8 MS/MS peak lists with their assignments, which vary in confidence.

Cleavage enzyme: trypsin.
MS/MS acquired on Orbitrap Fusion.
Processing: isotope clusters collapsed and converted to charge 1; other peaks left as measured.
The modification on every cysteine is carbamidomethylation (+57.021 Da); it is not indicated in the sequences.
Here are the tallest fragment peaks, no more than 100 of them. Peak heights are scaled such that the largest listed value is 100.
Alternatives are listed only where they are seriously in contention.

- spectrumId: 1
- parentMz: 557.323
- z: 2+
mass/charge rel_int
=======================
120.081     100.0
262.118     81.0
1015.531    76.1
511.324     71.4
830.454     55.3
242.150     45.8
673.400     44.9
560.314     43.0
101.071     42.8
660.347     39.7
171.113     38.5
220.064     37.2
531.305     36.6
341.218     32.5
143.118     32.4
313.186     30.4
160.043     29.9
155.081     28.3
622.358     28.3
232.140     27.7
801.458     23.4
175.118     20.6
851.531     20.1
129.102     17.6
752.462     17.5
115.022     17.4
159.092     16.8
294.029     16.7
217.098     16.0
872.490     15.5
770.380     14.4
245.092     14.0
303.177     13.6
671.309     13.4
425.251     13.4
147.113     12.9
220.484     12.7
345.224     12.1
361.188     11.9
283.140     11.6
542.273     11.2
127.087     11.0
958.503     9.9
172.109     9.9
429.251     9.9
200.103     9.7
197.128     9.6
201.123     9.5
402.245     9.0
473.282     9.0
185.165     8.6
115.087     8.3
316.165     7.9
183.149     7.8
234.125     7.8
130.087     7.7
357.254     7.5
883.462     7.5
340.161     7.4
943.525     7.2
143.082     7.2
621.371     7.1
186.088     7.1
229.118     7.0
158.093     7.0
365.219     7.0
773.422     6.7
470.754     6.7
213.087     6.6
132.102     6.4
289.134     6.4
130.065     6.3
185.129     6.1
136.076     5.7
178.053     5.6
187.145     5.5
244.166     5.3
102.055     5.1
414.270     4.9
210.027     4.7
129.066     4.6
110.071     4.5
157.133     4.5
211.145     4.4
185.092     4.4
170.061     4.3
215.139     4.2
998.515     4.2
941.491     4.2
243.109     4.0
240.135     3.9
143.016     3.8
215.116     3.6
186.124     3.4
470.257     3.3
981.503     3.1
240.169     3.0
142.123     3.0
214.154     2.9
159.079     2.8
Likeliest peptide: GLAAQLSAVAGR, very strong, 99%
Calculated mass: 1112.6302 Da; Residues whose order the peaks leave open: G1-L2
Labelled peaks:
  101.071 Q immonium
  143.118 a2
  158.093 y1-NH3
  171.113 b2
  175.118 y1
  214.154 a3
  215.116 y2-NH3
  232.140 y2
  242.150 b3
  303.177 y3
  313.186 b4
  402.245 y4
  473.282 y5
  560.314 y6
  673.400 y7
  801.458 y8
  872.490 y9
  943.525 y10

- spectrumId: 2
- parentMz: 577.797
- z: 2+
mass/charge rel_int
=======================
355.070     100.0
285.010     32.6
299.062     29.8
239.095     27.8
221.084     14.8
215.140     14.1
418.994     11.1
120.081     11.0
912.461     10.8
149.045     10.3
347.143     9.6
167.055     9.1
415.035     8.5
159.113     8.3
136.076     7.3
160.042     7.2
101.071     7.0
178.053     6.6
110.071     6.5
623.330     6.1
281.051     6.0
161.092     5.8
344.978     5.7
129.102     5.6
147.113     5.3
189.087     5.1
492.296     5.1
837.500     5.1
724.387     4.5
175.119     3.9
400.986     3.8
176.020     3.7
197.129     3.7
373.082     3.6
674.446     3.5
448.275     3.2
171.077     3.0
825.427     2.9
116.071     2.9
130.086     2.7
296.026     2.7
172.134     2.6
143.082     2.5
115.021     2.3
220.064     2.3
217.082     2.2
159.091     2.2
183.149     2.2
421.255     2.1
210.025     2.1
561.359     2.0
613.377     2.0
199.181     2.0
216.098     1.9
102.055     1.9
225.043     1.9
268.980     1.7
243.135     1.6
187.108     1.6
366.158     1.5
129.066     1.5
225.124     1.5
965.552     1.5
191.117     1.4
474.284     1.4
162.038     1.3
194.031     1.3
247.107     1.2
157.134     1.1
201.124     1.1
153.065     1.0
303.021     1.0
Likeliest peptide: EISTTMAFVR, strong, 90%
Calculated mass: 1153.5801 Da; Residues whose order the peaks leave open: E1-I2, F8-V9
Labelled peaks:
  102.055 a1
  120.081 F immonium
  175.119 y1
  215.140 a2
  225.124 b2-H2O
  243.135 b2
  421.255 y3
  474.284 y4-H2O
  492.296 y4
  623.330 y5
  724.387 y6
  825.427 y7
  912.461 y8

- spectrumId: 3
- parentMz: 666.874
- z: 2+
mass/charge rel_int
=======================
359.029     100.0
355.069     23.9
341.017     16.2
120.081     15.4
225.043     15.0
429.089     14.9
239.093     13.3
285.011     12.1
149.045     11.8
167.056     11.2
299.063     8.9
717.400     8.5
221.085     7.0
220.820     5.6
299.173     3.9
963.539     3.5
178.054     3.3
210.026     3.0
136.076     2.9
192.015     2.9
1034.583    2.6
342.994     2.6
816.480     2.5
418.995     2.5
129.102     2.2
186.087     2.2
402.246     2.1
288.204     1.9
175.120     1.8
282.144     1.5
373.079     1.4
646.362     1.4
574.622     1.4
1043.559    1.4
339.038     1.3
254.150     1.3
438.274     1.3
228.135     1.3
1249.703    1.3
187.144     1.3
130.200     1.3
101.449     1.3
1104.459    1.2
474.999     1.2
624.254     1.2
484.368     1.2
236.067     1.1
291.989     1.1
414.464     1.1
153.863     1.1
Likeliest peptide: QGLAFVAAPVFGR, weak, 45% / QGIAFVAAPVFGR, weak, 45%
These differ only by I and L, which have the same mass.
Labelled peaks (best match):
  120.081 F immonium
  175.120 y1
  186.087 b2
  282.144 b3-NH3
  299.173 b3
  646.362 y6
  717.400 y7
  816.480 y8
  963.539 y9
  1034.583 y10

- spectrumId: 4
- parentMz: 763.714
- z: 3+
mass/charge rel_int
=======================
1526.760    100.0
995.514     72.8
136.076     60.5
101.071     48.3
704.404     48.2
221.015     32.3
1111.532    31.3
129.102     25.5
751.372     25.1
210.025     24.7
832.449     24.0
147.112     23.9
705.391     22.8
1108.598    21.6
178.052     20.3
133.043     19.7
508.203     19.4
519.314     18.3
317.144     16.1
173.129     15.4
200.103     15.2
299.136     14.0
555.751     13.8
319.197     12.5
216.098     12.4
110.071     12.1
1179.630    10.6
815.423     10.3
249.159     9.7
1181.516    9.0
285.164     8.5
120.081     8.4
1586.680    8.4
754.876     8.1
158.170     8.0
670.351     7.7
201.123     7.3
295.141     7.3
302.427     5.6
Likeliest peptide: INHTGEVCAQALYQGQSLTAK, strong, 90%
Calculated mass: 2288.1219 Da; Residues whose order the peaks leave open: I1-V7, C8-Q10, Q14-Q16, S17-L18, T19-A20
Labelled peaks:
  101.071 Q immonium
  110.071 H immonium
  129.102 y1-H2O
  133.043 C(cam) immonium
  136.076 Y immonium
  147.112 y1
  200.103 int. AQ
  201.123 y2-NH3
  216.098 int. QS
  319.197 y3
  519.314 y5
  555.751 b10^2+
  751.372 b7
  815.423 y8-NH3
  832.449 y8
  995.514 y9
  1108.598 y10
  1179.630 y11

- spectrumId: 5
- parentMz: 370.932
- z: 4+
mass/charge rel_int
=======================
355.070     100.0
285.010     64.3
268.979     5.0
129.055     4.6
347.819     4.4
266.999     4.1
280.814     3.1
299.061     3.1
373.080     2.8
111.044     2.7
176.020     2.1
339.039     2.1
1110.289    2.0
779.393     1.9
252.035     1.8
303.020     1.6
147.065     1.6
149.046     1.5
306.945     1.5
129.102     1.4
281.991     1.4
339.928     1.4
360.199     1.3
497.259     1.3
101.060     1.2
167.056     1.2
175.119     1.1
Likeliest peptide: CKAENVPGQHGQR, strong, 90%
Calculated mass: 1479.7001 Da; Residues whose order the peaks leave open: C1-V6, P7-Q9, G11-Q12
Labelled peaks:
  175.119 y1
  360.199 y3
  497.259 y4
  779.393 y7

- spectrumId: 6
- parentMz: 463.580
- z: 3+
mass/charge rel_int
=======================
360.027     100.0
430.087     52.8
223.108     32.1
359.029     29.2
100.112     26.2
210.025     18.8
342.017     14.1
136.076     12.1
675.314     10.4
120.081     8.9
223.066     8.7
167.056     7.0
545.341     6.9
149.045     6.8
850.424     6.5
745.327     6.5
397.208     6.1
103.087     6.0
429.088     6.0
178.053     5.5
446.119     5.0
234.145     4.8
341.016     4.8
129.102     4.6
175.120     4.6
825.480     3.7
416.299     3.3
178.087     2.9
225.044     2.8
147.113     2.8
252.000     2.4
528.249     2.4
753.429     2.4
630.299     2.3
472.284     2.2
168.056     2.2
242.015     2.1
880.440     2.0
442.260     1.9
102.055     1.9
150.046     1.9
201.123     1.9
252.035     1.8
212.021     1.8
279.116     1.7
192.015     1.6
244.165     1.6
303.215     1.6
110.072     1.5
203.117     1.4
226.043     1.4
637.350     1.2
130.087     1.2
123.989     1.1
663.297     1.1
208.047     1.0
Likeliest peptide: DGGRPFDVELKR, strong, 90%
Calculated mass: 1387.7208 Da; Residues whose order the peaks leave open: G2-F6
Labelled peaks:
  102.055 E immonium
  120.081 F immonium
  175.120 y1
  303.215 y2
  416.299 y3
  545.341 y4
  630.299 b6
  637.350 y11^2+
  745.327 b7

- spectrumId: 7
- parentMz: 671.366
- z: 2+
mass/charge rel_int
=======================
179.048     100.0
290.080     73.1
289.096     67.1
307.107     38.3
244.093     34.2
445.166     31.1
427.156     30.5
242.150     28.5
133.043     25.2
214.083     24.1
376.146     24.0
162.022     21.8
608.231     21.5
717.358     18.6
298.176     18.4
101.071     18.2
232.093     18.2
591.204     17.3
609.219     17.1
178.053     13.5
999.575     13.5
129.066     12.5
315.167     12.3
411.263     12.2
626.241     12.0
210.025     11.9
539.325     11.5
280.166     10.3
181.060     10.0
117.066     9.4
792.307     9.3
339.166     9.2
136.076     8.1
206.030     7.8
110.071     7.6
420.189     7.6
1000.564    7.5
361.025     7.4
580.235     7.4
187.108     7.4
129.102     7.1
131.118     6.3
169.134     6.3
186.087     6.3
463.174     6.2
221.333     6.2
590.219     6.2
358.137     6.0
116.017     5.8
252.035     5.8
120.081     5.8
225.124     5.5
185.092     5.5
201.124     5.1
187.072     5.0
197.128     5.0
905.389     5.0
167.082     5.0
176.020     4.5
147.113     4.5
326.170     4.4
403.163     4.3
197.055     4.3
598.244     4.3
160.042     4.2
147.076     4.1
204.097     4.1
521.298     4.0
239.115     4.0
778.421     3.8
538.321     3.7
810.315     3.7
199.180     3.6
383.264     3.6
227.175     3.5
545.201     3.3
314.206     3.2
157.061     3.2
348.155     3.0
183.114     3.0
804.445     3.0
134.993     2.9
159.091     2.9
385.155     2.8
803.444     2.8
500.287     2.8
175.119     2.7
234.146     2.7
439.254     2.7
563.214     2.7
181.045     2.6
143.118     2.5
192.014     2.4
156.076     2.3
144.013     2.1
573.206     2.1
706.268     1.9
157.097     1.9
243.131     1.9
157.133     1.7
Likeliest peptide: AGDVPVEIVVESK, strong, 90%
Calculated mass: 1340.7187 Da; Residues whose order the peaks leave open: A1-G2, P5-V6, E7-E11
Labelled peaks:
  101.071 a2
  129.066 b2
  129.102 y1-H2O
  147.113 y1
  234.146 y2
  244.093 b3
  500.287 y9^2+
  803.444 y7
  999.575 y9

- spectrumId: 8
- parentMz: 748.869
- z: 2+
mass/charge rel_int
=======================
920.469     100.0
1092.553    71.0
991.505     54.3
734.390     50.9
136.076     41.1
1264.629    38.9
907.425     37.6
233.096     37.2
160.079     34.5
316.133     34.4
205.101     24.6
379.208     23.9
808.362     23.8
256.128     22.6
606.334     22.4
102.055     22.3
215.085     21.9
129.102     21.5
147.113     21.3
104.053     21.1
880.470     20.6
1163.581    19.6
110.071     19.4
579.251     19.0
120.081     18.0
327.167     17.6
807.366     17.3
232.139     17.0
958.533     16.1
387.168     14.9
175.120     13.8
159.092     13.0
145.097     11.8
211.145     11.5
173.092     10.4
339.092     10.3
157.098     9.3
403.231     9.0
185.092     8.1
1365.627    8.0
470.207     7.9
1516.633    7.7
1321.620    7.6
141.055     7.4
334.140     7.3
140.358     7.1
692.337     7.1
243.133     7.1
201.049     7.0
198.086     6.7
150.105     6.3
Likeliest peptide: MTTATAWQNLFGR, very strong, 99%
Calculated mass: 1495.7242 Da; Residues whose order the peaks leave open: M1-T2, N9-L10
Labelled peaks:
  104.053 M immonium
  120.081 F immonium
  145.097 int. TA-CO
  159.092 W immonium
  173.092 int. TA
  175.120 y1
  205.101 a2
  215.085 b2-H2O
  232.139 y2
  233.096 b2
  316.133 b3-H2O
  334.140 b3
  379.208 y3
  387.168 b4-H2O
  606.334 y5
  734.390 y6
  920.469 y7
  991.505 y8
  1092.553 y9
  1163.581 y10
  1264.629 y11